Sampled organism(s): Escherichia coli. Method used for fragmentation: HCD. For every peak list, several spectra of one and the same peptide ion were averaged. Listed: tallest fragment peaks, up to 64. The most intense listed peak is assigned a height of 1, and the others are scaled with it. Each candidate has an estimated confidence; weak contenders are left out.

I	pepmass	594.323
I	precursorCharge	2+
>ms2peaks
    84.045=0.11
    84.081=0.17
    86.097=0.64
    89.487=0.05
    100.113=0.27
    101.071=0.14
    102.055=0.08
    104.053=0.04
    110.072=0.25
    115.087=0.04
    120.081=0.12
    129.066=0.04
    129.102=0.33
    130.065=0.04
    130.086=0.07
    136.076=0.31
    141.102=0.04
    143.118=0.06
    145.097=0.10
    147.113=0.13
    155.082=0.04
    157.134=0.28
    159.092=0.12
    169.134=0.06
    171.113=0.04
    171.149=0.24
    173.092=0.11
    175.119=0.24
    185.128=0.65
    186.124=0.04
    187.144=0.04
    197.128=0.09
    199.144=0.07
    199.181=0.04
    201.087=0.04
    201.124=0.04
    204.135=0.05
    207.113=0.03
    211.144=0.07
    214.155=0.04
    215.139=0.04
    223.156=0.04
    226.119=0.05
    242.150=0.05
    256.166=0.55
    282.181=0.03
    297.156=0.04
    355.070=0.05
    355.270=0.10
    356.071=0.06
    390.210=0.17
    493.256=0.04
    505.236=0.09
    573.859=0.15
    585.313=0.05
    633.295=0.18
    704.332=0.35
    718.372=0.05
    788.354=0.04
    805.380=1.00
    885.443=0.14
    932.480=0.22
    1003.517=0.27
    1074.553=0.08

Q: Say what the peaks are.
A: 175.119 = y1 +R; 390.210 = y3 +SQ; 505.236 = y4 +D; 633.295 = y5 +Q; 704.332 = y6 +A; 805.380 = y7 +T; 932.480 = y8 +I(me); 1003.517 = y9 +A; 1074.553 = y10 +A; 185.128 = b2 +LA; 256.166 = b3 +A; 788.354 = y7-17; 493.256 = y9-18^2+; 157.134 = a2; 585.313 = parent-18^2+; 145.097 = int. TA-28; 155.082 = int. TA-18; 171.149 = int. AI(me)-28; 173.092 = int. TA; 199.144 = int. AI(me); 84.045 = imm Q-17; 86.097 = imm L/I; 101.071 = imm Q

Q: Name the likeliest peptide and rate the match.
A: LAAI(me)TAQDSQR (very high)

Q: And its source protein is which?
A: 5-methyltetrahydropteroyltriglutamate--homocysteine methyltransferase (metE, P25665), residues 396 to 406.

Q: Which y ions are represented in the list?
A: y1, y3, y4, y5, y6, y7, y8, y9 and y10.

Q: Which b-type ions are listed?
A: b2 and b3.